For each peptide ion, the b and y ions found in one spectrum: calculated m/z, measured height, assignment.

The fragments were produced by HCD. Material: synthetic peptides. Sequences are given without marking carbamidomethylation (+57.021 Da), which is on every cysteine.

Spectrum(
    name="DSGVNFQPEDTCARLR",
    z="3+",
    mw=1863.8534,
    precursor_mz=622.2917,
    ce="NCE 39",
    mass=np.array([559.275, 388.713, 753.860, 175.119, 696.838, 260.088, 446.227, 1117.542, 776.420, 623.304, 203.066, 288.203, 831.904, 510.748, 359.156, 875.420, 891.447, 803.394, 515.341, 338.190, 1020.489, 675.372, 473.199, 444.304]),
    i=np.array([1000, 534, 336, 274, 213, 165, 157, 134, 124, 96, 92, 73, 72, 48, 44, 38, 36, 35, 27, 26, 25, 21, 13, 12]),
    ann=["y9++", "y6++", "y12++", "y1", "y11++", "b3", "y7++", "y9", "y6", "y10++", "b2", "y2", "y14++", "y8++", "b4", "y15++", "y7", "y13++", "y4", "y5++", "y8", "y5", "b5", "y3"]
)

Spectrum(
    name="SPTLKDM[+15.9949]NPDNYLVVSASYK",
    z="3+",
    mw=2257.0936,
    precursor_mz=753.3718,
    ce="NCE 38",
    mass=np.array([753.414, 555.277, 654.346, 397.208, 185.092, 866.498, 310.176, 147.113, 903.424, 468.245, 286.140, 558.255, 642.346, 199.108, 399.224, 789.381, 527.319, 1029.562, 1143.604, 615.277, 696.809, 1258.631]),
    i=np.array([1000, 864, 757, 675, 450, 448, 429, 354, 284, 276, 218, 198, 137, 135, 112, 99, 89, 86, 41, 36, 33, 33]),
    ann=["y7", "y5", "y6", "y3", "b2", "y8", "y2", "y1", "b8", "y4", "b3", "b10++", "b6", "y3++", "b4", "b7", "b5", "y9", "y10", "b11++", "b12++", "y11"]
)

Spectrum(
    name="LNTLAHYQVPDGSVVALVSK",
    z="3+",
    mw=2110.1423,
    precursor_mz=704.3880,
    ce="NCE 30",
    mass=np.array([536.306, 1071.604, 1040.552, 941.484, 974.552, 859.525, 616.403, 228.134, 813.425, 234.145, 517.334, 715.471, 471.246, 333.213, 329.182, 802.503, 650.362, 446.297, 147.113, 585.840, 999.536, 799.930, 407.216, 1170.673]),
    i=np.array([1000, 923, 569, 519, 336, 305, 297, 256, 247, 205, 195, 112, 110, 86, 83, 76, 72, 72, 66, 65, 64, 63, 33, 29]),
    ann=["y11++", "y11", "b9", "b8", "y10", "y9", "y6", "b2", "b7", "y2", "y5", "y7", "b8++", "y3", "b3", "y8", "b6", "y4", "y1", "y12++", "y19++", "y15++", "b7++", "y12"]
)

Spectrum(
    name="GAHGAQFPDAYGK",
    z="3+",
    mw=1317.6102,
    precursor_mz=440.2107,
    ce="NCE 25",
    mass=np.array([650.314, 325.661, 522.242, 669.310, 553.262, 438.235, 394.183, 367.198, 335.159, 204.134, 399.195, 147.113, 797.383, 261.625, 266.125, 323.146, 129.066, 383.685, 219.621, 881.390, 277.134, 197.595]),
    i=np.array([1000, 835, 573, 272, 243, 187, 91, 77, 69, 68, 62, 58, 52, 50, 40, 23, 18, 9, 6, 4, 4, 3]),
    ann=["y6", "y6++", "b6", "b7", "y5", "y4", "b5", "y3", "b7++", "y2", "y7++", "y1", "y7", "b6++", "b3", "b4", "b2", "b8++", "y4++", "b9", "y5++", "b5++"]
)

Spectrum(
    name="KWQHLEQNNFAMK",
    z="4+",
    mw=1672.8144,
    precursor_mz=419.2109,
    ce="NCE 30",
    mass=np.array([147.113, 349.190, 278.153, 475.746, 580.299, 411.716, 496.259, 532.767, 347.195, 693.383, 822.426, 589.789, 443.240, 290.653, 158.094]),
    i=np.array([1000, 652, 643, 420, 336, 253, 253, 191, 143, 75, 59, 58, 52, 50, 32]),
    ann=["y1", "y3", "y2", "b7++", "b4", "b6++", "y4", "b8++", "b5++", "b5", "b6", "b9++", "b3", "b4++", "b2++"]
)

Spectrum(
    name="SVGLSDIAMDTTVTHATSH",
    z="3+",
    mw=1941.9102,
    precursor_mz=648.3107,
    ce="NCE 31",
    mass=np.array([156.077, 244.129, 187.108, 636.288, 653.300, 1069.491, 793.859, 1271.568, 1200.531, 878.912, 600.769, 552.253, 954.464, 853.416, 243.109, 752.369, 692.830, 750.343, 415.194, 535.249, 477.736, 357.213, 344.156, 928.446]),
    i=np.array([1000, 556, 510, 366, 303, 290, 257, 253, 234, 231, 199, 194, 167, 160, 128, 127, 125, 105, 97, 81, 78, 49, 48, 29]),
    ann=["y1", "b3", "b2", "y12++", "y6", "y10", "y15++", "y12", "y11", "y17++", "y11++", "y5", "y9", "y8", "y2", "y7", "y13++", "y14++", "y4", "y10++", "y9++", "b4", "y3", "y18++"]
)

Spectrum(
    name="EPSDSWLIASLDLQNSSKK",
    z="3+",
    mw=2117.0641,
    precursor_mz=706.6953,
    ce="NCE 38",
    mass=np.array([919.484, 1190.638, 804.457, 1119.600, 563.315, 691.373, 1303.722, 449.272, 1032.568, 147.113, 595.822, 362.240, 815.357, 560.304, 516.788, 275.208, 702.273, 708.906, 652.364, 1416.806, 402.732, 460.246, 227.103]),
    i=np.array([1000, 949, 739, 673, 634, 519, 333, 307, 289, 211, 210, 195, 154, 148, 145, 140, 136, 71, 60, 59, 59, 43, 39]),
    ann=["y8", "y11", "y7", "y10", "y5", "y6", "y12", "y4", "y9", "y1", "y11++", "y3", "b7", "y10++", "y9++", "y2", "b6", "y13++", "y12++", "y13", "y7++", "y8++", "b2"]
)

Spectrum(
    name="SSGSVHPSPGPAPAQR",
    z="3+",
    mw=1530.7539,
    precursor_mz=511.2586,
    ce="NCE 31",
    mass=np.array([471.267, 679.352, 977.516, 893.411, 175.071, 236.137, 397.219, 722.868, 320.182, 639.357, 542.305, 696.379, 447.209, 739.337, 374.215, 175.119, 531.254, 489.262, 557.791, 555.252, 880.464, 418.193]),
    i=np.array([1000, 649, 323, 320, 241, 233, 229, 209, 155, 154, 122, 115, 107, 96, 92, 81, 74, 74, 70, 67, 55, 48]),
    ann=["y4", "y14++", "y10", "b10", "b2", "y4++", "y8++", "y15++", "y6++", "y6", "y5", "y7", "b10++", "b8", "y3", "y1", "b12++", "y10++", "y11++", "b6", "y9", "b5"]
)

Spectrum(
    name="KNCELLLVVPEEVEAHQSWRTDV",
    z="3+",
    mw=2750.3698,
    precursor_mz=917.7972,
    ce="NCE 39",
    mass=np.array([758.387, 891.426, 891.432, 763.373, 871.471, 1028.491, 1099.528, 1228.571, 970.539, 645.302, 676.341, 841.892, 1069.607, 532.218, 490.262, 118.086, 514.749, 1327.639]),
    i=np.array([1000, 998, 998, 808, 794, 782, 772, 668, 605, 439, 423, 415, 310, 255, 237, 216, 199, 177]),
    ann=["b6", "y15++", "y7", "y6", "b7", "y8", "y9", "y10", "b8", "b5", "y5", "y14++", "b9", "b4", "y4", "y1", "y8++", "y11"]
)

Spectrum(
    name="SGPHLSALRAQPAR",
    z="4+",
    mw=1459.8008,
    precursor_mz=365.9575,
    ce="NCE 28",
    mass=np.array([541.825, 485.283, 407.239, 458.597, 610.355, 439.590, 441.767, 145.061, 406.248, 175.119, 343.209, 379.172, 349.706, 172.108, 246.156, 492.257, 190.090, 471.267, 559.807, 579.289, 495.778, 650.326, 643.852, 460.259, 307.175, 246.632, 290.148]),
    i=np.array([1000, 835, 743, 517, 463, 401, 227, 155, 139, 104, 102, 54, 42, 24, 22, 21, 15, 15, 9, 9, 6, 5, 5, 5, 3, 3, 3]),
    ann=["y10++", "y9++", "y11+++", "y13+++", "y11++", "y12+++", "y8++", "b2", "y7++", "y1", "y3", "b4", "y6++", "y3++", "y2", "b5", "b4++", "y4", "b11++", "b6", "b10++", "b7", "b13++", "b9++", "b9+++", "b5++", "b6++"]
)

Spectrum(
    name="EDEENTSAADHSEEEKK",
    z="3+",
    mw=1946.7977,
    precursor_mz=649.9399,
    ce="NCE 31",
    mass=np.array([723.329, 615.784, 666.307, 787.850, 909.885, 852.371, 572.267, 536.749, 443.717, 245.077]),
    i=np.array([1000, 853, 816, 601, 335, 313, 290, 269, 212, 174]),
    ann=["y13++", "y11++", "y12++", "y14++", "y16++", "y15++", "y10++", "y9++", "y7++", "b2"]
)